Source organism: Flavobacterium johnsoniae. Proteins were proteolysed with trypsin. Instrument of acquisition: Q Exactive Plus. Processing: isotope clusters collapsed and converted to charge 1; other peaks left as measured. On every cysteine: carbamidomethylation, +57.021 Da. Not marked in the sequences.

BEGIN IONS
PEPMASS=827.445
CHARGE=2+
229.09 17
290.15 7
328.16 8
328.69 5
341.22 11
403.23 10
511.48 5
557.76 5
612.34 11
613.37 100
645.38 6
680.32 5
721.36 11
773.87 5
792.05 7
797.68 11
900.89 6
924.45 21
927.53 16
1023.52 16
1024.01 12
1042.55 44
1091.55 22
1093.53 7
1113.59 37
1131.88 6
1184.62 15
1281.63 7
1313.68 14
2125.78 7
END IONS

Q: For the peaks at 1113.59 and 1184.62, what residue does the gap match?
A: The gap amounts to 71.03; the matching residue is alanine (A) at residue mass 71.04.

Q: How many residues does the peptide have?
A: The peptide has 15 residues.

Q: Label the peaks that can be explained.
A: 290.15 y2; 341.22 b3; 403.23 y3; 612.34 b6; 613.37 y5; 721.36 y13(2+); 924.45 b9-H2O; 927.53 y8; 1023.52 b10-H2O; 1042.55 y9; 1113.59 y10; 1184.62 y11; 1313.68 y12

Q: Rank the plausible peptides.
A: VLQEAADNTVPLLDR - near certain, 99%

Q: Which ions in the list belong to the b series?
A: b3 and b6.

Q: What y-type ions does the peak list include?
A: y2, y3, y5, y8, y9, y10, y11, y12 and y13.

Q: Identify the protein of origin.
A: Polyphosphate kinase (ppk, A0A1M5IBI1), residues 20 to 34.

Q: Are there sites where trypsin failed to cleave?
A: The peptide contains none.